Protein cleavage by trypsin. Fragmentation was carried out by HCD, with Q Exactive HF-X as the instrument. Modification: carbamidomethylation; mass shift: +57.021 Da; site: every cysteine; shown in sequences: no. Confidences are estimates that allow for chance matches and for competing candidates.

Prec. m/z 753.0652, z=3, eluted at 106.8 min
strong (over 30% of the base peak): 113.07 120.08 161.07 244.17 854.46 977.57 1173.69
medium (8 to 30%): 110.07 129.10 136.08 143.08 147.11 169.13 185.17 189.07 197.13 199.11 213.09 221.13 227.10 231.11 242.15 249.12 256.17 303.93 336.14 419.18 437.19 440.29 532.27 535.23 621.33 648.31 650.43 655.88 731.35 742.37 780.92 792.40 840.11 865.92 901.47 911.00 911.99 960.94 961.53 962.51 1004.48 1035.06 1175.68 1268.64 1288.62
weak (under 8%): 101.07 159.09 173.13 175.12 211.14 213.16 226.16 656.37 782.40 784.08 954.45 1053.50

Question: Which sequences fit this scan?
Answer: GMFTLFSYHPVPTEPLPVPK - 0.99

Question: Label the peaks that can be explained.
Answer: 110.07 is imm. H | 120.08 is imm. F | 129.10 is y1-H2O | 136.08 is imm. Y | 147.11 is y1 | 161.07 is a2 | 169.13 is PV-CO internal | 189.07 is b2 | 197.13 is PV internal | 199.11 is PT internal | 211.14 is PL internal | 221.13 is FT-CO internal | 226.16 is y2-H2O | 227.10 is EP internal | 231.11 is FT-H2O internal | 244.17 is y2 | 249.12 is FT internal | 336.14 is b3 | 419.18 is b4-H2O | 437.19 is b4 | 440.29 is y4 | 650.43 is y6 | 655.88 is y12++ | 780.92 is y14++ | 854.46 is y15++ | 911.00 is y16++ | 961.53 is y17++ | 977.57 is y9 | 1035.06 is y18++ | 1173.69 is y11

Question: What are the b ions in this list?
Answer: b2, b3 and b4.

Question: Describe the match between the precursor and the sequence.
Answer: Using the theoretical m/z of 753.0624, one obtains an error of +3.8 ppm.

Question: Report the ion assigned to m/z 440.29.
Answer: At m/z 440.29: y4, corresponding to the last 4 residues (PVPK), charge 1+.